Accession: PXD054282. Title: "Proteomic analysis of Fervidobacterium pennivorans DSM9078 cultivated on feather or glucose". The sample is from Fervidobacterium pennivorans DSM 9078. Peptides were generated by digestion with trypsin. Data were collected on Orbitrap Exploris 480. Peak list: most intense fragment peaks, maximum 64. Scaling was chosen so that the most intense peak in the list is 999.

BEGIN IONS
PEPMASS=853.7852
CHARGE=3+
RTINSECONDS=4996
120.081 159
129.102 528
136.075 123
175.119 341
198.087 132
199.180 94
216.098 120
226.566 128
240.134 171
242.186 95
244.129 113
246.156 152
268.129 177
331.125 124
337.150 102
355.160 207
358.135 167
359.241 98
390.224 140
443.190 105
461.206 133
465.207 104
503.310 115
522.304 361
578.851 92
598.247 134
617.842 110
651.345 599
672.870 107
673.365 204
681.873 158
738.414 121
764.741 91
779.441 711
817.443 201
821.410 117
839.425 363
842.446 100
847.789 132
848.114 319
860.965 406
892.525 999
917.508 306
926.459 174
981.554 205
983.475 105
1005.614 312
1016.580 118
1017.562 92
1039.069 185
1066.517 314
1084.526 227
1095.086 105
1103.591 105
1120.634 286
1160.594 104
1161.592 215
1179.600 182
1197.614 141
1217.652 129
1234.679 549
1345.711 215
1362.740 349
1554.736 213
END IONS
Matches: {"[Gln->pyro-Glu]-QGVSQDKLSGTIQNDILKEYIAR": "very strong, 99%"}
Modifications: cyclisation to pyroglutamate on the N-terminus
Theoretical neutral mass: 2558.3340 Da
Precursor error: -0.1 ppm
Intensity explained: 85%
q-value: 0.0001
Protein match: methylmalonyl-CoA mutase (Ferpe_2025, H9UEX9)
Location: 179-201
Organism: Fervidobacterium pennivorans
Measured neutral mass: 2558.334 Da
Peak identities:
892.525,y(7)
779.441,y(6)
651.345,y(5)
1234.679,y(10)
860.965,y(15)^2
839.425,b(8)
522.304,y(4)
1362.740,y(11)
175.119,y(1)
848.114,precursor-NH3^3
1066.517,b(11)-H2O
1005.614,y(8)
917.508,y(16)^2
1120.634,y(9)
1084.526,b(11)
1345.711,y(11)-NH3
1554.736,b(15)
355.160,b(4)
981.554,y(17)^2
673.365,y(11)-NH3^2
817.443,y(14)^2
1039.069,y(18)^2
1179.600,b(12)-H2O
268.129,b(3)
926.459,b(9)
240.134,a(3)
358.135,int. QND
681.873,y(11)^2
246.156,y(2)
1197.614,b(12)
390.224,y(6)^2
598.247,b(6)
847.789,precursor-H2O^3
198.087,int. SQ-H2O
1217.652,y(10)-NH3
331.125,int. SQD
136.075,immonium Y
738.414,y(12)^2
216.098,int. SQ
821.410,b(8)-H2O
503.310,y(8)^2
244.129,int. DK
617.842,y(10)^2
672.870,y(11)-H2O^2
983.475,b(10)
465.207,b(5)-H2O
337.150,b(4)-H2O
359.241,y(3)
242.186,int. KL
764.741,y(20)^3